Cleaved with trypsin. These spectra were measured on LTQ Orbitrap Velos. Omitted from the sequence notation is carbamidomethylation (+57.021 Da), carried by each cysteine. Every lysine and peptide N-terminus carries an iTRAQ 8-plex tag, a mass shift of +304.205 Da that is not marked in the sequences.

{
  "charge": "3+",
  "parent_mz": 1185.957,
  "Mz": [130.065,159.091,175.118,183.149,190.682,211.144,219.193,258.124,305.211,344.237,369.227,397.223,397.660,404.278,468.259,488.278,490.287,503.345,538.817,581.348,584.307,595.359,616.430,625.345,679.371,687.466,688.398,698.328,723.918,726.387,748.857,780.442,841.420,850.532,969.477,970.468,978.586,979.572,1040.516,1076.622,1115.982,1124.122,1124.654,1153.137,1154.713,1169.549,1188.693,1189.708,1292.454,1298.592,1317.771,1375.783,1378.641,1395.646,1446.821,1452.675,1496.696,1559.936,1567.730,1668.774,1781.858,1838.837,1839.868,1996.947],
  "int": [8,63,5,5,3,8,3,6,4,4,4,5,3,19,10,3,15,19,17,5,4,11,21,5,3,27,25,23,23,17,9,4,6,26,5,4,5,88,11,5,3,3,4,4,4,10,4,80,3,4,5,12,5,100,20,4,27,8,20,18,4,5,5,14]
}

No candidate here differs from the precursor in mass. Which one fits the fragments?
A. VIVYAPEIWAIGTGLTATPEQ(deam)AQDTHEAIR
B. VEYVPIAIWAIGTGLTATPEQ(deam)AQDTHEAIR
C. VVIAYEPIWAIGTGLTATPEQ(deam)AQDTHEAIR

Best fit: C
The number of matched b and y ions is 26 for A, 24 for B and 28 for C.

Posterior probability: 98%
Explained peaks:
W immonium	159.091
y1	175.118
internal PI-CO	183.149
internal PI	211.144
internal WA	258.124
cleaved tag	305.211
internal PIW	397.223
b1	404.278
internal PIWA	468.259
y4	488.278
b2	503.345
b3	616.430
y5	625.345
b4	687.466
y12 2+	698.328
y6	726.387
y13 2+	748.857
y7	841.420
b5	850.532
y8	969.477
y18 2+	970.468
b6	979.572
y9	1040.516
b7	1076.622
y10	1169.549
b8	1189.708
y11	1298.592
b9	1375.783
y12	1395.646
b10	1446.821
y13	1496.696
y14	1567.730
y15	1668.774
y16	1781.858
y19	1996.947